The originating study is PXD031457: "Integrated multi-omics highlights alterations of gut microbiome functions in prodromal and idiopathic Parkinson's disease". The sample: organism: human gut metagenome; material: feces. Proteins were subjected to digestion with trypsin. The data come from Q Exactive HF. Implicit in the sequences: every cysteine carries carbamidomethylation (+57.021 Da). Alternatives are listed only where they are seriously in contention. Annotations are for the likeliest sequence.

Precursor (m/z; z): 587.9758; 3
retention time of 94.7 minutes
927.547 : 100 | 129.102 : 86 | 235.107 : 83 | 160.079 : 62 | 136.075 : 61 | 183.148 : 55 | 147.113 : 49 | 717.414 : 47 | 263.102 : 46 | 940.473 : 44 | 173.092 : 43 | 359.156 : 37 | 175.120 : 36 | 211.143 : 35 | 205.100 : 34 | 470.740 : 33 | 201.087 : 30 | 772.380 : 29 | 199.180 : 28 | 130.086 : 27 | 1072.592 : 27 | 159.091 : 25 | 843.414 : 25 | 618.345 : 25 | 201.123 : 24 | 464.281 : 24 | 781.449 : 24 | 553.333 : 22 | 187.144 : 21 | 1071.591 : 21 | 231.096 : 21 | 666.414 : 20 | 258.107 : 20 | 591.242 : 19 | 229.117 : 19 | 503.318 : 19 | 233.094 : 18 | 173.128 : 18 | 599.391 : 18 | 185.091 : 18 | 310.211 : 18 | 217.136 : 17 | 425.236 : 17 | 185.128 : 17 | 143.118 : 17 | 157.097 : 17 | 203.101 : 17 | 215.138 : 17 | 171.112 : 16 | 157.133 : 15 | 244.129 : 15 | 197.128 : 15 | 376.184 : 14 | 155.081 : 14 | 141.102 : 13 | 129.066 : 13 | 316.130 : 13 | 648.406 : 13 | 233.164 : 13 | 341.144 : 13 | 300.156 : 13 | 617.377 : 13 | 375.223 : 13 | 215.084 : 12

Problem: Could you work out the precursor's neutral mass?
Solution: That works out to 1760.906 Da: (m/z − 1.00728) × 3.

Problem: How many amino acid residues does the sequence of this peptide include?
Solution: 15 residues.

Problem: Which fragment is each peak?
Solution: y1+ 147.113, y3+ 375.223, y4+ 503.318, y5+ 618.345, y6+ 717.414, y8+ 927.547, y8++ 464.281, b2+ 233.094, b5+ 591.242, y1-H2O+ 129.102, y1-NH3+ 130.086, y2-H2O+ 244.129, b2-H2O+ 215.084, b3-H2O+ 316.130, a2+ 205.100, int. PIV 310.211, int. TEQ-H2O 341.144, int. TEQ 359.156, int. PIVD 425.236, int. PIVDK 553.333, int. PIVDKL 666.414

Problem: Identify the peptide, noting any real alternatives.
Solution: MTTEQMLPIVDKLDK
Confidence in the match: 99%